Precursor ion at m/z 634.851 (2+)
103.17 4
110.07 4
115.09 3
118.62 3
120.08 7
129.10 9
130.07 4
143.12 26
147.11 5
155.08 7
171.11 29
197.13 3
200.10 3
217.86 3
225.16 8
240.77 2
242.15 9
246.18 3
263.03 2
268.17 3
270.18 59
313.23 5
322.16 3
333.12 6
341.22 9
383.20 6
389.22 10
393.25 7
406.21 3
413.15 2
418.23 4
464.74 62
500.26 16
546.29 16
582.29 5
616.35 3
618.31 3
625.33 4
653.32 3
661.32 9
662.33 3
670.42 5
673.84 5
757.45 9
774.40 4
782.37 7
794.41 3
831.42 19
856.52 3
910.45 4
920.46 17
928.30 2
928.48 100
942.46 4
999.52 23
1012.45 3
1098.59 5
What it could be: {"GIVAPGLDGAAAEK": 0.99}
Mods: none; Calculated mass: 1267.6772 Da; Explained intensity: 72%; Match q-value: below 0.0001; From protein: Cyclic nucleotide-binding domain-containing protein (C3Y92_00620, A0A4P6HJ55); Protein positions: 66-79; Observed mass: 1267.687 Da; Residues the ladder does not order: G1-I2, G9-A10, A11-E13
Fragment ions:
129.10 → y1-H2O
143.12 → a2
147.11 → y1
155.08 → int(PG)
171.11 → b2
200.10 → int(GAA)
268.17 → int(VAP)
270.18 → b3
313.23 → a4
322.16 → y7-H2O^2+
341.22 → b4
383.20 → int(PGLD)
418.23 → y4
464.74 → y10^2+
500.26 → y11^2+
546.29 → y6
661.32 → y7
774.40 → y8
831.42 → y9
928.48 → y10
999.52 → y11
1098.59 → y12

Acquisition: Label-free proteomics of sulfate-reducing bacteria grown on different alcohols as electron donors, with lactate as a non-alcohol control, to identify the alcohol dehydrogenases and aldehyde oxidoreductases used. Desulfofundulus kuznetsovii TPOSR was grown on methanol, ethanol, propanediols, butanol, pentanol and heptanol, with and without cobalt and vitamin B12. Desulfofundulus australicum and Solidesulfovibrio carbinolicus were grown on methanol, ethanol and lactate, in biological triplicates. Recorded for this sample: material: cells; genotype: wild type; treatment: electron donor: methanol; dose: 20 mM; medium: sulfate basal medium with cobalt and vitamin B12; time: mid-exponential phase. Enzymatic digestion was performed using trypsin. The mass spectrometer used was Orbitrap Exploris 480, with HCD as the fragmentation method.